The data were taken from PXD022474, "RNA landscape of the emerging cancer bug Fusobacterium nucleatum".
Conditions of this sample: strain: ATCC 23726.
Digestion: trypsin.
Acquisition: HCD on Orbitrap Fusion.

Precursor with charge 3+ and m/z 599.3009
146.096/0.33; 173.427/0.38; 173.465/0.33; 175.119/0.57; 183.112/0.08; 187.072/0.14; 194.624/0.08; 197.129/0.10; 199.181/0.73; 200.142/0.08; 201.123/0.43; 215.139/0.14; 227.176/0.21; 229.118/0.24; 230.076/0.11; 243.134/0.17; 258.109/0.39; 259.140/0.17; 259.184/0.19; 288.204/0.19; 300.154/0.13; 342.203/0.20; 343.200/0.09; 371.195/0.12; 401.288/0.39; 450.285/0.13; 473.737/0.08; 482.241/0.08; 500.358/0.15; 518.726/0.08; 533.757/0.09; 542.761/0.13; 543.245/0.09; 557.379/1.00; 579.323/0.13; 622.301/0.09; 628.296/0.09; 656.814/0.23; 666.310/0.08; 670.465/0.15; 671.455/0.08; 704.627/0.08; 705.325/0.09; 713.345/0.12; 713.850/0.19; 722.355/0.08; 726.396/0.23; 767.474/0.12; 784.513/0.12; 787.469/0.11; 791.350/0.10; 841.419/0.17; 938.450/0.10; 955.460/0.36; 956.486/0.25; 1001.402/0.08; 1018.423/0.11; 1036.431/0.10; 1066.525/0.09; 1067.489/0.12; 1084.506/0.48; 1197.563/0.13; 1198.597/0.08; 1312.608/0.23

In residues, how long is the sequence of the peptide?
The peptide is 15 residues long.

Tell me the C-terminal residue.
Residue: arginine (R).

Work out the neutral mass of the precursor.
Result 1794.881 Da; calc: (m/z − 1.00728) × 3.

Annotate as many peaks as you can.
- y1 +R, 175.119
- y3 +FK, 450.285
- y4 +E, 579.323
- y5 +F, 726.396
- y8 +END, 1084.506
- y8^2, 542.761
- y10 +DI, 1312.608
- y10^2, 656.814
- y11^2 +I, 713.345
- b3 +AGE, 258.109
- b4 +L, 371.195
- b8, 841.419
- b9 +N, 955.460
- y8-17, 1067.489
- y8-18^2, 533.757
- b9-17, 938.450
- a4, 343.200
- GEL internal, 300.154
- LID internal, 342.203
- y11^2 M+1, 713.850

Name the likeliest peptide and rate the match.
AGELIDIENDFEFKR
Confidence in the match: 99%